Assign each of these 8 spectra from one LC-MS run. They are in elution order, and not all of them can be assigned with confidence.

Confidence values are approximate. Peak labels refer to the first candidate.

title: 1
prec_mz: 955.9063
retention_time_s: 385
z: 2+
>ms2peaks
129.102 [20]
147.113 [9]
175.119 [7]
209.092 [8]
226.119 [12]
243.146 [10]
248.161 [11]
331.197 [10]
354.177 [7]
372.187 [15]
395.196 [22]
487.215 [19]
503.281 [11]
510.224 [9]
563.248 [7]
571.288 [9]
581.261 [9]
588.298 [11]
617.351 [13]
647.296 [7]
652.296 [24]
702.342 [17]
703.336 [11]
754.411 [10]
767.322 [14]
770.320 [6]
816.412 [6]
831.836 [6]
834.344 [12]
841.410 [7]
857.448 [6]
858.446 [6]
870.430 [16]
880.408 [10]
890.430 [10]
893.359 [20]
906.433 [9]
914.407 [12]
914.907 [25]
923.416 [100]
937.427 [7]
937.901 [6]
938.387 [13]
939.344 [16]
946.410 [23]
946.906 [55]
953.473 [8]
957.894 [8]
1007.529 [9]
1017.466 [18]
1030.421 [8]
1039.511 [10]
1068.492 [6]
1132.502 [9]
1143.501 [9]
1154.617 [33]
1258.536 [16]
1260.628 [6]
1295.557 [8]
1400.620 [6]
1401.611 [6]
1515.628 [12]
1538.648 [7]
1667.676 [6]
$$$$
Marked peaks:
147.113	y1
248.161	y2
395.196	y3
510.224	y4
581.261	y5
652.296	y6
767.322	y7
880.408	y8
1017.466	y9
1132.502	y10
1295.557	y11
1538.648	y13
1667.676	y14
834.344	y14++
243.146	b2
372.187	b3
487.215	b4
893.359	b7
1030.421	b8
1143.501	b9
1258.536	b10
1400.620	b12
1515.628	b13
831.836	b14++
129.102	y1-H2O
331.197	y3-CH4SO
563.248	y5-H2O
588.298	y6-CH4SO
816.412	y8-CH4SO
953.473	y9-CH4SO
1068.492	y10-CH4SO
226.119	b2-NH3
354.177	b3-H2O
923.416	parent-CH4SO++
946.410	parent-H2O++
946.906	parent-NH3++
Interpretation: NKEDQYDHLDAADM[Oxidation]TK with an M+1 precursor
Est. probability: 90%
Mods: oxidation on M14
Calculated monoisotopic mass: 1908.8160 Da
Intensity explained: 65%
From protein: Heat shock 70 kDa protein 4 (HSPA4, P34932)
Position in protein: 718-733

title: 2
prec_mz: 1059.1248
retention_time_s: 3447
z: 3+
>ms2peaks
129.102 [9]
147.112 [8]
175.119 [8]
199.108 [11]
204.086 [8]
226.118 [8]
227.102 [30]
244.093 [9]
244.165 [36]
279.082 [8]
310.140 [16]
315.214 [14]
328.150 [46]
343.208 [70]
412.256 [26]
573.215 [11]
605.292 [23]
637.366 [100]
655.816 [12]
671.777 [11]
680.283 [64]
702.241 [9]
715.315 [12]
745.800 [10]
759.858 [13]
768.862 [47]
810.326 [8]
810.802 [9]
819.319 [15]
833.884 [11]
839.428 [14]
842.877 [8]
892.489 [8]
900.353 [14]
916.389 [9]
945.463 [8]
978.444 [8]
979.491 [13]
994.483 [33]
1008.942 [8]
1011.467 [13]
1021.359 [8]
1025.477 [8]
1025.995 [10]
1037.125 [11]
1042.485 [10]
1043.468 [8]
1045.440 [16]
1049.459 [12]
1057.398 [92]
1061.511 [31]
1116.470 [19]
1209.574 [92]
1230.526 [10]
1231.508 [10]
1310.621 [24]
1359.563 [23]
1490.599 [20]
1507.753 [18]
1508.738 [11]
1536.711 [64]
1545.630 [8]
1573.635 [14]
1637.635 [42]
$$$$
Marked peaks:
147.112	y1
244.165	y2
412.256	y4
637.366	y6
839.428	y8
1011.467	y10
1209.574	y12
605.292	y12++
1310.621	y13
655.816	y13++
1536.711	y15
768.862	y15++
343.208	b3
715.315	b6
916.389	b8
1045.440	b9
1116.470	b10
1230.526	b11
1359.563	b12
680.283	b12++
1490.599	b13
745.800	b13++
1637.635	b14
819.319	b14++
129.102	y1-H2O
759.858	y15-H2O++
671.777	b12-NH3++
1573.635	b14-CH4SO
810.326	b14-H2O++
810.802	b14-NH3++
315.214	a3
1037.125	parent-CH4SO+++
199.108	int TP
226.118	int PQ
227.102	int PE
244.093	int NE
279.082	int MM[Oxidation]
310.140	int PET-H2O
328.150	int PET
573.215	int PTGDSD
Interpretation: RSVPC[Carbamidomethyl]DSNEANEMM[Oxidation]PETPTGDSDPQPAPK with an M+2 precursor
Est. probability: 98%
Mods: carbamidomethylation on C5 and oxidation on M14
Calculated monoisotopic mass: 3172.3383 Da
Intensity explained: 73%
From protein: Sperm protein associated with the nucleus on the X chromosome A (SPANXA1, Q9NS26)
Position in protein: 12-40

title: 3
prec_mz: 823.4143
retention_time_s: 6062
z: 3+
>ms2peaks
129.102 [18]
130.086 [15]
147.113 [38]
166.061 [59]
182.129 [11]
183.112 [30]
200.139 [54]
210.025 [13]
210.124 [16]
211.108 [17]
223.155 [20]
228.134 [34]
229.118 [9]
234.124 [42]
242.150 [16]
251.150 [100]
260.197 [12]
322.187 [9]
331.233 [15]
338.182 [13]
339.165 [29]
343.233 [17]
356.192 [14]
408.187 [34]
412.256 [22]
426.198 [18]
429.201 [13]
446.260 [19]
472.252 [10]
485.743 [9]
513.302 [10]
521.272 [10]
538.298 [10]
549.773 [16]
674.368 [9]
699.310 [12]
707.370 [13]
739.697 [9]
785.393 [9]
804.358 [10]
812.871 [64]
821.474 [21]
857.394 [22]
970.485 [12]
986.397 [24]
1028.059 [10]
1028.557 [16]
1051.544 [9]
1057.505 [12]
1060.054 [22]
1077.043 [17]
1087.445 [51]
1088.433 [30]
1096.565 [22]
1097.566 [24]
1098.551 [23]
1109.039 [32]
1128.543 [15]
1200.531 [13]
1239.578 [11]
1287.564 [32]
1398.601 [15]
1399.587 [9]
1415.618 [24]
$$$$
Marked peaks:
147.113	y1
970.485	y9
485.743	y9++
242.150	b3
129.102	y1-H2O
130.086	y1-NH3
1077.043	y21-NH3++
Interpretation: LAGGSADTVRSPADSLSTSSFQSVK
Est. probability: 15%
Could also be: LFGGLC[Carbamidomethyl]FRFRDQNPEVAVEGR with an M+1 precursor 10%

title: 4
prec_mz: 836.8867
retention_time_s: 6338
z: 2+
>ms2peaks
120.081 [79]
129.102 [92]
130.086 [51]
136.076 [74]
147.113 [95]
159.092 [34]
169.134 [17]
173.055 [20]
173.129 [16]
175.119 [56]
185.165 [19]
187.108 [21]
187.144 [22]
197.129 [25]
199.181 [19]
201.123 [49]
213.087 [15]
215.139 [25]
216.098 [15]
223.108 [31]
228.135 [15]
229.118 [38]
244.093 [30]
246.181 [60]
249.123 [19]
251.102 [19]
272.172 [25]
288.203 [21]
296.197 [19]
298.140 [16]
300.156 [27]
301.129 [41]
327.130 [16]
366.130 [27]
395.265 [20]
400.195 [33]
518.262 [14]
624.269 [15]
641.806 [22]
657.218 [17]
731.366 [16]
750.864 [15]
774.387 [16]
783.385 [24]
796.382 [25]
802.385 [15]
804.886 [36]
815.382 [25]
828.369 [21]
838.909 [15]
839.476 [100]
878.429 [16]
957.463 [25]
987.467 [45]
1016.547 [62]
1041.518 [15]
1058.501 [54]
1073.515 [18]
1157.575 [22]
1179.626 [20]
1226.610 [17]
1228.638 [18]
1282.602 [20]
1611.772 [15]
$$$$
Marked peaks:
147.113	y1
246.181	y2
1016.547	y8
750.864	y12++
173.055	b1
244.093	b2
129.102	y1-H2O
130.086	y1-NH3
327.130	b3-CH4SO
216.098	a2
804.886	parent-CH4SO++
828.369	parent-NH3++
120.081	imm F
136.076	imm Y
Interpretation: [Carbamyl]-EAM[Oxidation]EHPYFYTVVK
Est. probability: 40%

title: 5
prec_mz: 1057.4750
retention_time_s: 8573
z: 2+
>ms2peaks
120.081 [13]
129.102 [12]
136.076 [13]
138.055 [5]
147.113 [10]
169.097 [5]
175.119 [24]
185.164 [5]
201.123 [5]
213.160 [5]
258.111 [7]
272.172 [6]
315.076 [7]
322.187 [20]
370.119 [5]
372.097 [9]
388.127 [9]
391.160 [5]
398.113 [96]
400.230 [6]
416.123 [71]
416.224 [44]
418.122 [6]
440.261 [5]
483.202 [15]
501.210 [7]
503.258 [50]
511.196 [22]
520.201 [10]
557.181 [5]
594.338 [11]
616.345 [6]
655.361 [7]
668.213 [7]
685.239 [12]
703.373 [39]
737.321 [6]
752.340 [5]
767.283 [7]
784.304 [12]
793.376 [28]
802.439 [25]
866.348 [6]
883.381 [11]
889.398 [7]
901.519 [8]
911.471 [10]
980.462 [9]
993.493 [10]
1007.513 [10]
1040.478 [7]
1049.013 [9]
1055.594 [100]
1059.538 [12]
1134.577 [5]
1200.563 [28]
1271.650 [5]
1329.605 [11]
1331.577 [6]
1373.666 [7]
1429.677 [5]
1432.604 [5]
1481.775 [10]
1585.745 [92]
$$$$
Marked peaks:
175.119	y1
416.224	y4
503.258	y5
616.345	y6
703.373	y7
802.439	y8
901.519	y9
1373.666	y13
1585.745	y15
793.376	y15++
315.076	b3
416.123	b4
398.113	b4-H2O
511.196	b5-H2O
388.127	a4
201.123	int SL
557.181	int PDDDN
685.239	int PDDDNQ
Interpretation: C[Carbamidomethyl]GN[Ammonia-loss]TIPDDDNQVVSLSPGSR
Est. probability: 75%

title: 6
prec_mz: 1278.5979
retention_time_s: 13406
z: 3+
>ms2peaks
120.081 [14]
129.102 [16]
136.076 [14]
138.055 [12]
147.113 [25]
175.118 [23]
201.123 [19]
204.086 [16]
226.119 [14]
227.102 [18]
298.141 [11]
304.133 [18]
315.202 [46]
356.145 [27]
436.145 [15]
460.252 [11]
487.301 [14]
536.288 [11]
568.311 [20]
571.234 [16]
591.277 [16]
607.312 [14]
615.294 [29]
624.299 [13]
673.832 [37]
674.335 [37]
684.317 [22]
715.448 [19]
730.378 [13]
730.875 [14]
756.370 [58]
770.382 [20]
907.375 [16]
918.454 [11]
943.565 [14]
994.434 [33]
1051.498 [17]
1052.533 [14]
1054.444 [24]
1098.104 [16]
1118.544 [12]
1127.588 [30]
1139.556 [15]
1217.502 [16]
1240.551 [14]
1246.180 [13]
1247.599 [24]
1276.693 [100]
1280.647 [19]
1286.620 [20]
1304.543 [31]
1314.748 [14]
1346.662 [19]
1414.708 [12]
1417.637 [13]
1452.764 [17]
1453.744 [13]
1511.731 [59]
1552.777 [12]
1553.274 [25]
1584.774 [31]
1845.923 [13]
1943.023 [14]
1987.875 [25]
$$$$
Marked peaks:
147.113	y1
315.202	y3
591.277	y5
907.375	y8
1054.444	y9
1217.502	y10
1304.543	y11
1417.637	y12
1987.875	y17
994.434	y17++
568.311	b6
1118.544	b11
1247.599	b12
1346.662	b13
1845.923	b18
129.102	y1-H2O
201.123	y2-NH3
1240.551	y11-CH4SO
356.145	int PEE
571.234	int PEESQ
684.317	int PEESQL
120.081	imm F
136.076	imm Y
Interpretation: NPSLGVSNTFTEVLDSALPEESQLSYFNSDEM[Oxidation]PAK with an M+1 precursor
Est. probability: 90%
Mods: oxidation on M32
Calculated monoisotopic mass: 3831.7673 Da
Intensity explained: 35%
From protein: Rab proteins geranylgeranyltransferase component A 2 (CHML, P26374)
Position in protein: 122-156

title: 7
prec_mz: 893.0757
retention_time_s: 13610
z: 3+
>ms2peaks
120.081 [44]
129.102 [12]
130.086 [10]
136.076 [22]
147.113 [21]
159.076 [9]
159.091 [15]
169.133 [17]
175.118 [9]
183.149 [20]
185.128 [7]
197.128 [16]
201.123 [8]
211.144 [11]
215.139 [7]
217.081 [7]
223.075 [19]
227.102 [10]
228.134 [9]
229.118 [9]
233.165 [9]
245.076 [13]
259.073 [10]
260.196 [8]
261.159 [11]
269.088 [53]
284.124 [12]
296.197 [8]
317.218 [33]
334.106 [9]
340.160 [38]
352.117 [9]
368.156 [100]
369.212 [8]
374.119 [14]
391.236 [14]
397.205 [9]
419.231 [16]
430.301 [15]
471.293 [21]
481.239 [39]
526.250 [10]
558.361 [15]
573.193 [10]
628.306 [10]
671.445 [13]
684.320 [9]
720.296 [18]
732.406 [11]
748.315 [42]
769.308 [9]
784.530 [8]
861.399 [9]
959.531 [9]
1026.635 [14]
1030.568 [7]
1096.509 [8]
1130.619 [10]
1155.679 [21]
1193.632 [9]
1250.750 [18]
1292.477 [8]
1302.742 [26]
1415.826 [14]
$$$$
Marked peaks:
223.075	y2
352.117	y3
748.315	y7
861.399	y8
720.296	b6
1292.477	b11
159.076	y2-CH4SO
334.106	y3-H2O
684.320	y7-CH4SO
120.081	imm F
159.091	imm W
Interpretation: WDFAAEPEDC[Carbamidomethyl]APVVVELPEGIEM[Oxidation]G with an M+1 precursor
Est. probability: 90%
Mods: carbamidomethylation on C10 and oxidation on M23
Calculated monoisotopic mass: 2675.1771 Da
Intensity explained: 18%
From protein: Protein AAR2 homolog (AAR2, Q9Y312)
Position in protein: 361-384

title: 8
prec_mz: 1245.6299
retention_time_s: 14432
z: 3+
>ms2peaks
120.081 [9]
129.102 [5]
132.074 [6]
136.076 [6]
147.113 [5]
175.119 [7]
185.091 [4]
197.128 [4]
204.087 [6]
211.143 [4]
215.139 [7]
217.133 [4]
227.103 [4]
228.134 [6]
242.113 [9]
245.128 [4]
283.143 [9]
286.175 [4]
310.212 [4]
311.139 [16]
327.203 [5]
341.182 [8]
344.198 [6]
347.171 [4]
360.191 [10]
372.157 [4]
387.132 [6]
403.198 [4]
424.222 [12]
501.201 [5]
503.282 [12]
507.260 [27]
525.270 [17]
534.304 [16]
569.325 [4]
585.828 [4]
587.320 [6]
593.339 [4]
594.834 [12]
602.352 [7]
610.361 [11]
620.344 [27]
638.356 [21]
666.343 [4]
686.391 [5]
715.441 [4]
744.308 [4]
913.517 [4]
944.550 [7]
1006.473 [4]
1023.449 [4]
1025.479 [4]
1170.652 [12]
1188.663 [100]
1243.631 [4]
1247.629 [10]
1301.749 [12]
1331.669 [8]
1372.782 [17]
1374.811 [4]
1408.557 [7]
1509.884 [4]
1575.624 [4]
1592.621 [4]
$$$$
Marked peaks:
147.113	y1
503.282	y4
602.352	y5
715.441	y6
944.550	y9
1188.663	y11
594.834	y11++
1301.749	y12
1372.782	y13
311.139	b2
424.222	b3
525.270	b4
638.356	b5
129.102	y1-H2O
1170.652	y11-H2O
585.828	y11-H2O++
507.260	b4-H2O
620.344	b5-H2O
1006.473	b8-H2O
283.143	a2
610.361	a5
197.128	int LT-H2O
211.143	int LP
215.139	int LT
217.133	int PF-CO
227.103	int PE
228.134	int NL
245.128	int PF
286.175	int TIA
327.203	int LVN
387.132	int PEC[Carbamidomethyl]
403.198	int PFGT
587.320	int PFGTAL
744.308	int PEC[Carbamidomethyl]PLM[Oxidation]
120.081	imm F
136.076	imm Y
Interpretation: FYLTLPEC[Carbamidomethyl]PLM[Oxidation]SDSNNFTTIAIPFGTALVNLEK with an M+2 precursor
Est. probability: 80%

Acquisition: This sample is of Homo sapiens origin. The study asks how cancer cells acquire resistance to PROTAC protein degraders. Total proteomes of degrader-resistant cancer cell lines, such as MZ1-resistant SUM159 cells, were compared with parental cells to identify resistance mechanisms, which pointed to the drug efflux pump MDR1. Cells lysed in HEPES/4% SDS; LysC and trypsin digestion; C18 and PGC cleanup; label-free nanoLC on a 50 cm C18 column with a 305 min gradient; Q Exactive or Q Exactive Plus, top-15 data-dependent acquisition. Conditions of this sample: strain: SUM159; material: cancer cells; resistance: MZ1-resistant; extract: total proteome. Peptides were generated by digestion with trypsin. The experiment used HCD for fragmentation.